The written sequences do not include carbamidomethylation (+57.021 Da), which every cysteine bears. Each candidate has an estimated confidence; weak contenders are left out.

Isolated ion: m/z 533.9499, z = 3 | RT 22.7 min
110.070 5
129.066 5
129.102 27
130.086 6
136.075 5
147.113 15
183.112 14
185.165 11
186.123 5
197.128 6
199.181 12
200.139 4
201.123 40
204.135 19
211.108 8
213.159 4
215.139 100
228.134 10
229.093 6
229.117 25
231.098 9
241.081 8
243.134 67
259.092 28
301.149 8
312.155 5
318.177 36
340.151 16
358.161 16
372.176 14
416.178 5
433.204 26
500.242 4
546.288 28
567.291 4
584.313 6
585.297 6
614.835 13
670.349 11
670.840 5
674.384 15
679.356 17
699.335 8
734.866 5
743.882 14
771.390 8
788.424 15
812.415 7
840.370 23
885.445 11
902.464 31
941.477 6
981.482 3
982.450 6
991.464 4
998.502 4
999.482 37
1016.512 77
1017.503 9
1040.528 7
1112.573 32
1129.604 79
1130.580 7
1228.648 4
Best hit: IEEVLNNNKLDNGK (confident)
Modified residues: none
Chemical formula: C67H114N20O25
Precursor error: +0.9 ppm
Share of listed intensity explained: 86%
Bond coverage: 13 of 13
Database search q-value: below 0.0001
Source protein: HPt domain-containing protein (SMACR_06235, A0A8S8ZMH7)
Organism: Sordaria macrospora
Measured neutral mass: 1598.828 Da
Peak assignments: 215.139 a2+; 1129.604 y10+; 1016.512 y9+; 243.134 b2+; 201.123 internal-EV-CO; 999.482 y9-NH3+; 318.177 y3+; 1112.573 y10-NH3+; 902.464 y8+; 259.092 internal-EE; 546.288 y5+; 129.102 y1-H2O+; 433.204 y4+; 229.117 internal-EV; 204.135 y2+; 679.356 y12++; 358.161 internal-EEV; 340.151 internal-EEV-H2O; 788.424 y7+; 147.113 y1+; 674.384 y6+; 372.176 b3+; 743.882 y13++; 614.835 y11++; 670.349 y12-H2O++; 885.445 y8-NH3+; 185.165 internal-VL-CO; 228.134 internal-LN; 231.098 internal-EE-CO; 211.108 internal-EV-H2O; 241.081 internal-EE-H2O; 301.149 y3-NH3+; 812.415 b7+; 130.086 y1-NH3+; 229.093 internal-NN; 734.866 y13-H2O++; 416.178 y4-NH3+; 670.840 y12-NH3++; 186.123 y2-H2O+; 500.242 y9-NH3++; 213.159 internal-VL; 200.139 internal-LN-CO; 998.502 y9-H2O+

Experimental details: Sample species: Sordaria macrospora. The proteins underwent trypsin digestion.